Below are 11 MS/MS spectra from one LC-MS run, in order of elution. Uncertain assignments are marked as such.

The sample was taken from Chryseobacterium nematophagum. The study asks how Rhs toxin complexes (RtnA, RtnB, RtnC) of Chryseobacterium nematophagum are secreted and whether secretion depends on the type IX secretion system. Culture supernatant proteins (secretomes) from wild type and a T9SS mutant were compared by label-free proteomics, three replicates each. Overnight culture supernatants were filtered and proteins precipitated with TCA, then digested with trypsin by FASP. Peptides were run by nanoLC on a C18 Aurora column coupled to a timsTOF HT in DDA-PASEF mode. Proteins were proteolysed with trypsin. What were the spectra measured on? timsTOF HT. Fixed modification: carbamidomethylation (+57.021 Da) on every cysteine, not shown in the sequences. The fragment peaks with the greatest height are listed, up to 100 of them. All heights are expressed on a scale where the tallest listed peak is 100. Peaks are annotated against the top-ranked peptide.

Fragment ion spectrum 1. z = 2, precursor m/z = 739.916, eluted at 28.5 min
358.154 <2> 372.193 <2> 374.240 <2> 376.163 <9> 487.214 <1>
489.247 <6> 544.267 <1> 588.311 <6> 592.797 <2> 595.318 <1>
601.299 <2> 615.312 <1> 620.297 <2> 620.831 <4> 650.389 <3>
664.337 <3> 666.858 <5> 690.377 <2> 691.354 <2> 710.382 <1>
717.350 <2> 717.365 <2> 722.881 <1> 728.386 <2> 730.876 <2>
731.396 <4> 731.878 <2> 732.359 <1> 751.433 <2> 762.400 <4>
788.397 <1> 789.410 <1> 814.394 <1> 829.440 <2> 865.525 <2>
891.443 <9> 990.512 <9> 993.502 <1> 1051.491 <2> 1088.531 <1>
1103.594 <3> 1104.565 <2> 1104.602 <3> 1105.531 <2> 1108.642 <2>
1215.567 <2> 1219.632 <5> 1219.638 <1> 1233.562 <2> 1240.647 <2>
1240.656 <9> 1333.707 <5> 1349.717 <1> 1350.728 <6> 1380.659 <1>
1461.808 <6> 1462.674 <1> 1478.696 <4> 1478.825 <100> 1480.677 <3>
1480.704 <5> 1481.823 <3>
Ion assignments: 372.193 b_3 | 374.240 y_3 | 487.214 b_4 | 615.312 b_5 | 650.389 y_5 | 666.858 b_11++ | 710.382 b_6-H2O | 728.386 b_6 | 731.396 prec-NH3++ | 751.433 y_6 | 829.440 b_7 | 1219.632 b_10 | 1333.707 y_11-NH3 | 1350.728 y_11 | 1478.825 prec
Candidate: KQ[+0.9840]NDKLTYINIK
P(correct): 65%
Also possible: KQN[+0.9840]DKLTYINIK, 25%
Localization is not certain.
Precursor neutral mass: 1477.817 Da

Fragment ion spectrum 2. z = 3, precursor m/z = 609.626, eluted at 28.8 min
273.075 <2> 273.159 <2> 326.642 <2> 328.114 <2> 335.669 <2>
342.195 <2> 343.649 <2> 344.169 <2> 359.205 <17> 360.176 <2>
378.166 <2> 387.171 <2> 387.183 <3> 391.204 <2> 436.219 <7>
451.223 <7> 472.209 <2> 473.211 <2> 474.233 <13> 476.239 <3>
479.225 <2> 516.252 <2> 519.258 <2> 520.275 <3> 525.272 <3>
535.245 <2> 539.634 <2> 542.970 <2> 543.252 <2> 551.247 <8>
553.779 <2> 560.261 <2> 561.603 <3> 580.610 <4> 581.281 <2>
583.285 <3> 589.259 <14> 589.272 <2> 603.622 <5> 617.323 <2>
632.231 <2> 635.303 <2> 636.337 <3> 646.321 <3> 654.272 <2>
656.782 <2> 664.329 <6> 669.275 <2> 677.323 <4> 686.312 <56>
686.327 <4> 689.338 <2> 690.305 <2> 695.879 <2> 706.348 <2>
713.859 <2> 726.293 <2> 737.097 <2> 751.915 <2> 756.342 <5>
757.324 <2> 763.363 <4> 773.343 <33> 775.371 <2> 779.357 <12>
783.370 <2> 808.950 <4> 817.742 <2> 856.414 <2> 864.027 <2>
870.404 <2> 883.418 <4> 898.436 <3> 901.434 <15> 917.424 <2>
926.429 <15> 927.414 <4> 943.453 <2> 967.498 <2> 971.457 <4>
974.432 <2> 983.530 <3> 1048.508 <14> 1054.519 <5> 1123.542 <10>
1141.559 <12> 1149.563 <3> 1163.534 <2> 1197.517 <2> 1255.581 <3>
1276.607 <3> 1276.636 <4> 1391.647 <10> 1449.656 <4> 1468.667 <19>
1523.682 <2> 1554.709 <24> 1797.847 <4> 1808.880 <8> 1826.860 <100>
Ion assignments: -
Candidate: no peptide assigned
Precursor neutral mass: 1825.856 Da

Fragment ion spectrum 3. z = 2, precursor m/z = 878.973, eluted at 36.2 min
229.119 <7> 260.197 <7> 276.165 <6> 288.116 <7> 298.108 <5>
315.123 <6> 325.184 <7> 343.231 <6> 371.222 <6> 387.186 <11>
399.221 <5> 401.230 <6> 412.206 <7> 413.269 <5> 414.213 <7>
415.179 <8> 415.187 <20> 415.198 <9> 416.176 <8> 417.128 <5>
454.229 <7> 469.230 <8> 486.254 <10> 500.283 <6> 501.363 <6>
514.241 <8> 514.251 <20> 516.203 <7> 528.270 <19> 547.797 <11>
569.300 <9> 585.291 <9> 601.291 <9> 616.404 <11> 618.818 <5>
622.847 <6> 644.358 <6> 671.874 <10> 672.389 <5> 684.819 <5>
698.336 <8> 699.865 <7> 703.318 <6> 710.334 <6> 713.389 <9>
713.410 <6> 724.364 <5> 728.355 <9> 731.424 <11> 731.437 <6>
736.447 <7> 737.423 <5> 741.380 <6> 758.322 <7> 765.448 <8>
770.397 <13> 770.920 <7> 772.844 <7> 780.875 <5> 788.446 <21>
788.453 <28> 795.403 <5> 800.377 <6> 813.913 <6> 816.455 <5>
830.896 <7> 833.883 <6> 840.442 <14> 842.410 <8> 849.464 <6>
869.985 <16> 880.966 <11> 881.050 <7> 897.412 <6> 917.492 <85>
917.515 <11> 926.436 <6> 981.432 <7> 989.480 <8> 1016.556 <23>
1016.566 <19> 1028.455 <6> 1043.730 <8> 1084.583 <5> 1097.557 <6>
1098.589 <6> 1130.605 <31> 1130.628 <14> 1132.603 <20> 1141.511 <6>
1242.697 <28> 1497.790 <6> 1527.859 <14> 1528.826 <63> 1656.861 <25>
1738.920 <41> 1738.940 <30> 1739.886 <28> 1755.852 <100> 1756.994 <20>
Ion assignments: 229.119 b_2 | 260.197 y_2 | 387.186 a_4 | 415.179 b_4 | 416.176 GN[+0.9840]DK internal | 417.128 EGN[+0.9840]D internal | 486.254 a_5 | 514.251 b_5 | 616.404 y_5 | 671.874 y_12++ | 713.410 y_6-H2O | 731.424 y_6 | 741.380 b_7 | 788.453 y_7 | 840.442 b_8 | 917.492 y_8 | 1016.566 y_9 | 1130.605 y_10 | 1528.826 y_14
Candidate: VEGQ[+0.9840]VINVEGN[+0.9840]DKILK
P(correct): 98%
Precursor neutral mass: 1755.931 Da

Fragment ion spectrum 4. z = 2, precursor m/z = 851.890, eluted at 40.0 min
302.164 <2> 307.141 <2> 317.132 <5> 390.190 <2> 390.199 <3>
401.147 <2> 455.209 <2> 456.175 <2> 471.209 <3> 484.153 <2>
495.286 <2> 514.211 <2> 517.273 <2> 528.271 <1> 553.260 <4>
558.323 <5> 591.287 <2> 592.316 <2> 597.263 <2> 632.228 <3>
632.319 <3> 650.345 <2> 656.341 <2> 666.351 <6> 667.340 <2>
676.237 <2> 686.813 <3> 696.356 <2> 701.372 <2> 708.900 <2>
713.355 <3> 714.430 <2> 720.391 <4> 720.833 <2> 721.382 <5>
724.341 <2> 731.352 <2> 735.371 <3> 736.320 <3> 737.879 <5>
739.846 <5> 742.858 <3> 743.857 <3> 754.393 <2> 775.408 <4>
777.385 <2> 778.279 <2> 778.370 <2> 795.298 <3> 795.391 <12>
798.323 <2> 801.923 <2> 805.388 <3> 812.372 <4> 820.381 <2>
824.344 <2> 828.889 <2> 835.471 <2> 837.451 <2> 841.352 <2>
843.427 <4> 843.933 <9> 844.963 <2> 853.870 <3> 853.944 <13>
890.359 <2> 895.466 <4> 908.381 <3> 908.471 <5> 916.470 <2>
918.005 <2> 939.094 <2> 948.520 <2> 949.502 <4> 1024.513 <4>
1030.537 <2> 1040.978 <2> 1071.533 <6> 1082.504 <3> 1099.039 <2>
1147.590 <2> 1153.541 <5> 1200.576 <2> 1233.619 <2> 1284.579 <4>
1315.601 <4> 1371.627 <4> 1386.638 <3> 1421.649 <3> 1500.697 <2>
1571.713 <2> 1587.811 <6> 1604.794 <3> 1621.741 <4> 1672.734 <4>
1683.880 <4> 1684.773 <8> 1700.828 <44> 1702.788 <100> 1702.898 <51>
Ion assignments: 317.132 b_3 | 390.199 y_3 | 553.260 y_4 | 632.228 b_6 | 666.351 y_5 | 777.385 y_6-H2O | 778.279 b_7-NH3 | 778.370 y_6-NH3 | 795.298 b_7 | 795.391 y_6 | 890.359 b_8-H2O | 908.381 b_8 | 908.471 y_7 | 1071.533 y_8 | 1200.576 y_9 | 1315.601 y_10 | 1386.638 y_11 | 1500.697 y_12 | 1571.713 y_13
Candidate: MANADQ[+0.9840]YIELYNEK
P(correct): 90%
Precursor neutral mass: 1701.765 Da

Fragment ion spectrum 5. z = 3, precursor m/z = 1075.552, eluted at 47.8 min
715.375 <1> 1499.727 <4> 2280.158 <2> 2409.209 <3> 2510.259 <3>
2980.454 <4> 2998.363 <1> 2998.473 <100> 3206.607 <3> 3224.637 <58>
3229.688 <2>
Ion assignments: 715.375 b_6 | 1499.727 y_28++ | 2409.209 y_23 | 2510.259 y_24 | 2980.454 y_28-H2O | 2998.473 y_28 | 3224.637 prec
Candidate: LIPNNYTGAYTLN[+0.9840]GGGACPSLTQPIKFEVK
P(correct): 40%
Also possible: LIPNNYTGAYTLNGGGACPSLTQ[+0.9840]PIKFEVK, 10%
Localization is not certain.
Precursor neutral mass: 3223.634 Da

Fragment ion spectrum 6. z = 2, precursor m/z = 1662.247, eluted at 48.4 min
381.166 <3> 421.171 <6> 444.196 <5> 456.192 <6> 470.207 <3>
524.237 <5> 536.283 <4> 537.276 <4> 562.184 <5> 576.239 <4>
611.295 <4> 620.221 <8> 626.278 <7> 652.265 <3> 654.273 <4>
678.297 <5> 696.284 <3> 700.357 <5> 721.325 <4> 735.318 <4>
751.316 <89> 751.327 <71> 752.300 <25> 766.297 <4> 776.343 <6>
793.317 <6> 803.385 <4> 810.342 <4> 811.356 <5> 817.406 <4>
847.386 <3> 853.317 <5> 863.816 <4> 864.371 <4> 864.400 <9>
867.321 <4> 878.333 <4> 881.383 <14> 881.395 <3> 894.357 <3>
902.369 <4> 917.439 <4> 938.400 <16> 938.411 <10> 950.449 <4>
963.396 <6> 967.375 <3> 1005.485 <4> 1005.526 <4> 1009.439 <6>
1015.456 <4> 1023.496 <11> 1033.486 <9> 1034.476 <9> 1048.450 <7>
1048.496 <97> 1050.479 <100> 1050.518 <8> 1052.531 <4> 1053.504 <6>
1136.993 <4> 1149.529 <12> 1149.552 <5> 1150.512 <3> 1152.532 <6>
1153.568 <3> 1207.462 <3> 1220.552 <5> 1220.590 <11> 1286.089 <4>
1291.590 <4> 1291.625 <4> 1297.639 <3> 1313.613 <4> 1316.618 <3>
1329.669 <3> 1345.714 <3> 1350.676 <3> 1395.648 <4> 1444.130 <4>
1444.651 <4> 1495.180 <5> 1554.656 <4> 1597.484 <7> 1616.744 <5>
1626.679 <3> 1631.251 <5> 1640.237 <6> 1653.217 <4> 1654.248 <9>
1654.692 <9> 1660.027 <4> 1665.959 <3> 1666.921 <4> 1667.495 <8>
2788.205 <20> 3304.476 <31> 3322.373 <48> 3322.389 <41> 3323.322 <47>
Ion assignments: 654.273 y_5 | 678.297 b_6-H2O | 735.318 b_7-H2O | 751.327 y_6 | 810.342 b_8 | 847.386 y_7-NH3 | 864.400 y_7 | 881.383 b_9 | 938.400 b_10 | 1033.486 b_11-H2O | 1048.496 y_9 | 1136.993 y_20++ | 1149.529 y_10 | 1220.590 y_11 | 1286.089 y_24++ | 1291.625 y_12 | 1444.130 y_27++ | 1653.217 prec-H2O++ | 2788.205 y_26
Candidate: SFTTVCGGAGIPYNQ[+0.9840]DFESAATPSIPMCTSR
P(correct): 50%
Also possible: SFTTVCGGAGIPYN[+0.9840]QDFESAATPSIPMCTSR, 35%
Localization is not certain.
Precursor neutral mass: 3322.479 Da

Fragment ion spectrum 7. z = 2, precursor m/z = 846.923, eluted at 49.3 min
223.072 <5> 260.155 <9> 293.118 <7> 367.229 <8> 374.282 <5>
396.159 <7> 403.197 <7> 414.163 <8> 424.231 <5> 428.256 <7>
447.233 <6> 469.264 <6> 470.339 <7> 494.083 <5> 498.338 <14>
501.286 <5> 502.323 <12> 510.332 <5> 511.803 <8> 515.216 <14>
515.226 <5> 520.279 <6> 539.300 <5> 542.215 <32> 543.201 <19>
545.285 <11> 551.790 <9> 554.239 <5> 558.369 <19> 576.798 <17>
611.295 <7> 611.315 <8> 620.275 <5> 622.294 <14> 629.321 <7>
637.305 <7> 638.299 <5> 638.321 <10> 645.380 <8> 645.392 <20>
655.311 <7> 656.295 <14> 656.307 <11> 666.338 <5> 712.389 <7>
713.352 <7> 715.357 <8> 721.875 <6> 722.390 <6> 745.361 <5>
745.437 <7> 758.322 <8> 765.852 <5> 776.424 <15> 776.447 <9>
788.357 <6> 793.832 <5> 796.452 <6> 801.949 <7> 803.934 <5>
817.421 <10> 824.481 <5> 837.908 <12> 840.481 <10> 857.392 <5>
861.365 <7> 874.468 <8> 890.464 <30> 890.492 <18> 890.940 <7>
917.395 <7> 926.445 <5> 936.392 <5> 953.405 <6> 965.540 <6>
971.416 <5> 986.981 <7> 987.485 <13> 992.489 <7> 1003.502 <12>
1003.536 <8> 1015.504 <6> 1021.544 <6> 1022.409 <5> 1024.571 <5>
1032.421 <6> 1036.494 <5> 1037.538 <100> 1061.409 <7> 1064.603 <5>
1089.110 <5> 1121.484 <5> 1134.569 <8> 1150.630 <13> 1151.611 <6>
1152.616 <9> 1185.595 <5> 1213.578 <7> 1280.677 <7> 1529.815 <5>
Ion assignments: 396.159 b_3-H2O | 414.163 b_3 | 543.201 b_4 | 558.369 y_5 | 645.392 y_6 | 656.295 b_5 | 713.352 y_12-NH3++ | 721.875 y_12++ | 776.424 y_7 | 837.908 prec-H2O++ | 890.464 y_8 | 917.395 b_7 | 1037.538 y_9 | 1150.630 y_10
Candidate: YSYQ[+0.9840]IFNMSGQIIK
P(correct): 70%
Also possible: YSYQIFNMSGQIIK selected as M+1, 30%
A deamidated peptide is hard to tell from a heavier isotope of the unmodified one.
Precursor neutral mass: 1691.831 Da

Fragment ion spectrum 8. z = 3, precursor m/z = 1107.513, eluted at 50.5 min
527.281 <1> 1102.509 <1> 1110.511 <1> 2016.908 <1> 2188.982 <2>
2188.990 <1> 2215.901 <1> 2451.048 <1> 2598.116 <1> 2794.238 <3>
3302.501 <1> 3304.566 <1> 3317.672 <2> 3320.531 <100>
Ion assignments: 527.281 b_5 | 2016.908 y_17 | 2451.048 y_21 | 2598.116 y_22 | 2794.238 y_24 | 3320.531 prec
Candidate: LAVENPVFDFGDAPDDYELNNQ[+0.9840]HNYVPAR
P(correct): 15%
Also possible: LAVENPVFDFGDAPDDYELNN[+0.9840]QHNYVPAR, 15%; LAVENPVFDFGDAPDDYELNNQHN[+0.9840]YVPAR, 15%; LAVENPVFDFGDAPDDYELN[+0.9840]NQHNYVPAR, 10%
Localization is not certain.
Precursor neutral mass: 3319.517 Da

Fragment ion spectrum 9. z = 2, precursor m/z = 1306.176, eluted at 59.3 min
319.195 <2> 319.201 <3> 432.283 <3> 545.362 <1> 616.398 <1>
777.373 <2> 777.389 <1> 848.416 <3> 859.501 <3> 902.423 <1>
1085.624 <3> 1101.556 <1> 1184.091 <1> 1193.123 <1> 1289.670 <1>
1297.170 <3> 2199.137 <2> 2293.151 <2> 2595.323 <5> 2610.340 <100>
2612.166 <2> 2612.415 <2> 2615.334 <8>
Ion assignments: 319.195 y_3 | 432.283 y_4 | 545.362 y_5 | 616.398 y_6 | 777.373 b_7 | 848.416 b_8 | 902.423 b_9-NH3 | 1085.624 y_10 | 2610.340 prec
Candidate: LIGENSYAATDSGFVNLQNALIATK selected as M+1
P(correct): 80%
Precursor neutral mass: 2610.337 Da (M+1 peak)

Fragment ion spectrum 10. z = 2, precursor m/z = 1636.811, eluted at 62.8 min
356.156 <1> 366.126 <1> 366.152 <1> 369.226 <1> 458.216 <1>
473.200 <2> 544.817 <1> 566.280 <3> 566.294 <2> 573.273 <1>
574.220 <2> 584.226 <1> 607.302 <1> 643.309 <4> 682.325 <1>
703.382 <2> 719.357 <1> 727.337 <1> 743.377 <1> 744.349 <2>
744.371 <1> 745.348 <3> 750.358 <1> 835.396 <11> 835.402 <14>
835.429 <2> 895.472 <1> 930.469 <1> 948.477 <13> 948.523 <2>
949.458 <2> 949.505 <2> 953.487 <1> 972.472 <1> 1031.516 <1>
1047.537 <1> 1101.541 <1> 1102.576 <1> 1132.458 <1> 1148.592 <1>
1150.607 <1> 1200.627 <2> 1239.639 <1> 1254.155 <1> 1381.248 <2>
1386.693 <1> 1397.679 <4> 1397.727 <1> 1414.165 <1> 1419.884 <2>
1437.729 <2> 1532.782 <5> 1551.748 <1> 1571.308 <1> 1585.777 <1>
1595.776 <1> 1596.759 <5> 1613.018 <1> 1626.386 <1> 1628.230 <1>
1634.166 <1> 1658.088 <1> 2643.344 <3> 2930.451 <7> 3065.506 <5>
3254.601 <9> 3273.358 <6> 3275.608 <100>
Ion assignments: 566.294 y_4 | 643.309 b_8 | 727.337 b_9-NH3 | 744.349 b_9 | 835.396 y_7 | 930.469 y_8-H2O | 948.477 y_8 | 1047.537 y_9 | 1101.541 b_12 | 1148.592 y_10 | 1200.627 b_13 | 1386.693 y_25++ | 1551.748 y_29++ | 1596.759 y_14-H2O | 2930.451 y_27
Candidate: GLGN[+0.9840]GTAATPFIVTN[+0.9840]EITDSYTVLPGDDYIR
P(correct): 70%
Also possible: GLGN[+0.9840]GTAATPFIVTNEITDSYTVLPGDDYIR selected as M+1, 20%
A deamidated peptide is hard to tell from a heavier isotope of the unmodified one.
Precursor neutral mass: 3271.607 Da

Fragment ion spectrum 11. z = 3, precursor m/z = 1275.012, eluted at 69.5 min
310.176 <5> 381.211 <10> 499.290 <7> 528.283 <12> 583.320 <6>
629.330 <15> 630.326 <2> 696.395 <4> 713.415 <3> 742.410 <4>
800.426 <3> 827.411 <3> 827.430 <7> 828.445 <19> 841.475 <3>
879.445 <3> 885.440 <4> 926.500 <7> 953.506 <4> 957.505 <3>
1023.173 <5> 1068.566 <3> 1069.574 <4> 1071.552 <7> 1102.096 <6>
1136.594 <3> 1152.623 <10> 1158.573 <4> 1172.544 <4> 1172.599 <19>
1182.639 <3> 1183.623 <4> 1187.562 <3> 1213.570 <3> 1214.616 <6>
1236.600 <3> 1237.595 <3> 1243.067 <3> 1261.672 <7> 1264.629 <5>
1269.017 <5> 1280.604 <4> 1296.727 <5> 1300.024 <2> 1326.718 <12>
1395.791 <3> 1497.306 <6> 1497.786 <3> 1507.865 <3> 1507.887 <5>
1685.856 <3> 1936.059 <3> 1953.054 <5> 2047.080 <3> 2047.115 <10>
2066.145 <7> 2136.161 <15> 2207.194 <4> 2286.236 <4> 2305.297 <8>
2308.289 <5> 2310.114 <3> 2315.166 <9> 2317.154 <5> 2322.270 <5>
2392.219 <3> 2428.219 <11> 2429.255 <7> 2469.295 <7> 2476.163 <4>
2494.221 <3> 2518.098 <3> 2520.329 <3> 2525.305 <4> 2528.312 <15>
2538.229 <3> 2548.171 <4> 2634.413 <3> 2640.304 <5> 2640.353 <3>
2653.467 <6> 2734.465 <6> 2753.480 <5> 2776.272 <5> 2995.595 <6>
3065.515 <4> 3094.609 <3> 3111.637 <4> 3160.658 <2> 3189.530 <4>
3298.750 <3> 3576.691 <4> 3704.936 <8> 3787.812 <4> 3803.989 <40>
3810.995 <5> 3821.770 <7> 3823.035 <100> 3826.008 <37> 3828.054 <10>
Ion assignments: 310.176 y_2 | 381.211 y_3 | 499.290 b_5 | 528.283 y_4 | 583.320 b_6-NH3 | 629.330 y_5 | 696.395 b_7-NH3 | 713.415 b_7 | 742.410 y_6 | 800.426 y_14++ | 841.475 b_8 | 879.445 y_16++ | 953.506 b_9-NH3 | 957.505 y_8 | 1071.552 y_9 | 1172.599 y_10 | 1183.623 b_11 | 1214.616 y_22++ | 1269.017 prec-H2O+++ | 1296.727 b_12 | 1395.791 b_13 | 1953.054 b_18 | 2066.145 b_19 | 2207.194 b_21-NH3 | 2315.166 y_21 | 2428.219 y_22 | 2520.329 b_24-H2O | 2634.413 b_25-NH3 | 2640.353 y_24 | 2734.465 b_26-H2O | 3704.936 y_34-NH3 | 3823.035 prec
Candidate: TIGNITLQQ[+0.9840]NVIVLNDQSIASVSQITNQSLTFAYK
P(correct): 65%
Also possible: TIGNITLQQN[+0.9840]VIVLNDQSIASVSQITNQSLTFAYK, 25%
Localization is not certain.
Precursor neutral mass: 3822.014 Da